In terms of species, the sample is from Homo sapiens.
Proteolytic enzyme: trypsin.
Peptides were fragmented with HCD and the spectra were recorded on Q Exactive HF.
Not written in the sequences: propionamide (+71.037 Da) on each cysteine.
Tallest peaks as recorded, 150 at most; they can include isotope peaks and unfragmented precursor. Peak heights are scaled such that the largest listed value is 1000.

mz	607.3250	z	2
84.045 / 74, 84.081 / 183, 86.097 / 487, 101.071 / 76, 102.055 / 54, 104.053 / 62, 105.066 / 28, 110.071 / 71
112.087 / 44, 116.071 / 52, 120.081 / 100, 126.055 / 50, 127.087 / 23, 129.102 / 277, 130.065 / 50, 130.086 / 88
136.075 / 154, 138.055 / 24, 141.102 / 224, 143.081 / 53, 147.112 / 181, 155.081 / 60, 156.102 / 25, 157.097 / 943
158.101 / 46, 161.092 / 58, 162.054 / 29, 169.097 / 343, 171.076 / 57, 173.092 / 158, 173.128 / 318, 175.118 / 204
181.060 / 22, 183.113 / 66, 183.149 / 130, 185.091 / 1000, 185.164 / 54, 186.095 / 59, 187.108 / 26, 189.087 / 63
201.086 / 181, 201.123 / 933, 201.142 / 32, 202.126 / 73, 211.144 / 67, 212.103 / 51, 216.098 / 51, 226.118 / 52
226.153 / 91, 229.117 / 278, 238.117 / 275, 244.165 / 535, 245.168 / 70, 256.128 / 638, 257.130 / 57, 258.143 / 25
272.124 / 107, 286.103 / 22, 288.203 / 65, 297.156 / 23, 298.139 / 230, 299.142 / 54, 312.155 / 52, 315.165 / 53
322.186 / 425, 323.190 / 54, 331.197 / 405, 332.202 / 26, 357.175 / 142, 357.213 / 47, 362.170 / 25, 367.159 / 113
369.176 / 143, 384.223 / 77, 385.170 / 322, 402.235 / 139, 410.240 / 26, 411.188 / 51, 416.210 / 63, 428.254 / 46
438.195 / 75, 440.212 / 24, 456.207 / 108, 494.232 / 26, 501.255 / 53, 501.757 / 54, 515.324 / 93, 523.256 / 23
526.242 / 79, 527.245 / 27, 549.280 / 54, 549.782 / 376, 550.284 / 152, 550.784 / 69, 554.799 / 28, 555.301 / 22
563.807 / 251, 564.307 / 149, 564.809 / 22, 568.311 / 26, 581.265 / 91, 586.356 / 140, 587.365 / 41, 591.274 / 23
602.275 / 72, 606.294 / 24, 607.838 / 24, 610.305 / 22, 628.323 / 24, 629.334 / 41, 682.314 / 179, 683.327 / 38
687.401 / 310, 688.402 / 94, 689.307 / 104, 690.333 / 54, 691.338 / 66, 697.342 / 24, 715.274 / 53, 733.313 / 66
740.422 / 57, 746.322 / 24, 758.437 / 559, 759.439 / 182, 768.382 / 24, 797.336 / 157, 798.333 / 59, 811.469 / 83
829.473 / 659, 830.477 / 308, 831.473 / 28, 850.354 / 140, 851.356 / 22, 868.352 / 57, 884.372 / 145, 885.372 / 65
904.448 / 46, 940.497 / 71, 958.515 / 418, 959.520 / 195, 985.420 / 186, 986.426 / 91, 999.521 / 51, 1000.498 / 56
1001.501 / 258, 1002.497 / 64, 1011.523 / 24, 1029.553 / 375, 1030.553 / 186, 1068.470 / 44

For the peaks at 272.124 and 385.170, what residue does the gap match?
Taking the difference yields 113.046, in agreement with proline (P) with oxidation, residue mass 113.048.

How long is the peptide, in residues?
11 residues.

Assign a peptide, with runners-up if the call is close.
SPSP(+15.99)APEKKEK - very likely, 90%

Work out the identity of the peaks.
ion	m/z
y(1)	147.112
y(5)^2+	331.197
y(6)	758.437
y(7)	829.473
y(9)	1029.553
y(10)^2+	563.807
b(2)	185.091
b(3)	272.124
b(4)	385.170
b(5)	456.207
y(1)-H2O	129.102
y(1)-NH3	130.086
y(2)-H2O	258.143
y(6)-H2O	740.422
y(7)-H2O	811.469
y(10)-H2O^2+	554.799
b(4)-H2O	367.159
b(5)-H2O	438.195
a(2)	157.097
a(4)	357.175
internal PSP(+15.99)	298.139
internal PSP(+15.99)A	369.176
internal P(+15.99)APE	411.188
E-H2O immonium	84.045
K-NH3 immonium	84.081
E immonium	102.055
a(2) iso1	158.101
b(2) iso1	186.095
internal PSP(+15.99) iso1	299.142
y(10)-H2O^2+ iso1	555.301
y(10)^2+ iso1	564.307
y(10)^2+ iso2	564.809
y(6) iso1	759.439
y(7) iso1	830.477
y(7) iso2	831.473
y(9) iso1	1030.553